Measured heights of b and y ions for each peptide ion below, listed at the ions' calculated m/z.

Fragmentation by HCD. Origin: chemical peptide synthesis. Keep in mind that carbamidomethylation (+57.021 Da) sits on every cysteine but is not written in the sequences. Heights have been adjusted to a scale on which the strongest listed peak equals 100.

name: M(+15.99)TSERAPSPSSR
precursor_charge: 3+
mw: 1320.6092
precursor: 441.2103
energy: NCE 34
175.119 = 8 y1
223.622 = 22 y4^2+
249.090 = 4 b2
262.151 = 3 y2
311.137 = 1 b5^2+
315.664 = 4 y6^2+
349.183 = 12 y3
429.233 = 12 y8^2+
446.236 = 47 y4
493.754 = 14 y9^2+
533.268 = 11 y5
537.270 = 100 y10^2+
587.794 = 34 y11^2+
621.266 = 1 b5
630.321 = 15 y6
692.303 = 1 b6
701.358 = 5 y7
$$$$

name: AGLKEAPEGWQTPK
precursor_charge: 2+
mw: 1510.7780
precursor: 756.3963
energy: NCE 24
147.113 = 2 y1
242.150 = 5 b3
244.166 = 46 y2
345.213 = 14 y3
370.245 = 18 b4
473.272 = 5 y4
499.287 = 41 b5
570.325 = 80 b6
584.293 = 3 b11^2+
634.817 = 6 b12^2+
635.825 = 44 y11^2+
659.351 = 3 y5
667.377 = 2 b7
683.344 = 2 b13^2+
692.367 = 15 y12^2+
716.373 = 14 y6
720.878 = 7 y13^2+
796.420 = 9 b8
845.415 = 3 y7
853.441 = 3 b9
942.468 = 100 y8
1013.505 = 53 y9
1039.521 = 5 b10
1142.548 = 55 y10
1167.579 = 8 b11
1268.627 = 24 b12
1270.643 = 5 y11
$$$$

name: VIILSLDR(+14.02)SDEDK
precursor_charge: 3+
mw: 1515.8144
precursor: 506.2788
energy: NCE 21
213.160 = 15 b2
326.244 = 3 b3
539.754 = 8 y9^2+
596.296 = 18 y10^2+
652.838 = 100 y11^2+
709.380 = 8 y12^2+
$$$$

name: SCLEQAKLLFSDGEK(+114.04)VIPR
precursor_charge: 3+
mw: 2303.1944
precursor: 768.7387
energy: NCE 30
175.119 = 15 y1
248.070 = 81 b2
272.172 = 100 y2
361.154 = 22 b3
363.735 = 11 y5^2+
385.256 = 42 y3
409.197 = 5 b7^2+
428.256 = 5 y6^2+
456.767 = 15 y7^2+
465.739 = 5 b8^2+
484.324 = 43 y4
490.197 = 14 b4
514.280 = 8 y8^2+
522.281 = 3 b9^2+
557.796 = 10 y9^2+
618.255 = 6 b5
631.330 = 15 y10^2+
687.872 = 4 y11^2+
689.292 = 17 b6
726.462 = 30 y5
808.462 = 17 y13^2+
817.387 = 9 b7
843.981 = 11 y14^2+
855.505 = 10 y6
908.010 = 13 y15^2+
912.526 = 43 y7
930.471 = 34 b8
960.480 = 5 b16^2+
972.531 = 34 y16^2+
1027.553 = 31 y8
1029.073 = 43 y17^2+
1043.555 = 32 b9
1114.585 = 54 y9
1190.624 = 8 b10
1261.654 = 37 y10
1277.656 = 4 b11
1374.738 = 12 y11
1392.683 = 7 b12
1487.822 = 8 y12
1578.747 = 3 b14
$$$$

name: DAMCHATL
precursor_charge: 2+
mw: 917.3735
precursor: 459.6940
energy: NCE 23
132.102 = 44 y1
187.071 = 62 b2
233.150 = 15 y2
304.187 = 2 y3
318.112 = 7 b3
343.623 = 3 b6^2+
366.662 = 47 y6^2+
394.147 = 16 b7^2+
402.181 = 11 y7^2+
441.246 = 14 y4
601.276 = 53 y5
615.201 = 6 b5
686.238 = 22 b6
732.317 = 100 y6
787.286 = 64 b7
803.354 = 3 y7
$$$$